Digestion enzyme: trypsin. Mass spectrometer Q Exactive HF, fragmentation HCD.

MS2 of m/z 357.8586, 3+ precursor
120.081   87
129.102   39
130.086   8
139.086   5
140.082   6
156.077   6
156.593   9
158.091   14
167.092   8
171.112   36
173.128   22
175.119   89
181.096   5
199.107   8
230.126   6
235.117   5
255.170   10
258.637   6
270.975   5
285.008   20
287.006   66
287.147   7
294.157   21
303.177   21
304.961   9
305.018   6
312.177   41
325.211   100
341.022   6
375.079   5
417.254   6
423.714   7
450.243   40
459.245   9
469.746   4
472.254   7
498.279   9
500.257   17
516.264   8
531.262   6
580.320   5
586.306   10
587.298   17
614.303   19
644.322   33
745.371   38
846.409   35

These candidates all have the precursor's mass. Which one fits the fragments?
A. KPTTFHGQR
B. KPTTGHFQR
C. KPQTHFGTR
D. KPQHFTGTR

B, which is KPTTGHFQR. Count of matched b and y ions: 6 for A, 9 for B, 3 for C and 3 for D.

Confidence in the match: 99%
Fragment matches:
- 120.081: immonium F
- 158.091: y1-NH3
- 171.112: int(PT-CO)
- 175.119: y1
- 181.096: int(PT-H2O)
- 199.107: int(PT)
- 294.157: y4²⁺
- 303.177: y2
- 423.714: y7²⁺
- 450.243: y3
- 587.298: y4
- 644.322: y5
- 745.371: y6
- 846.409: y7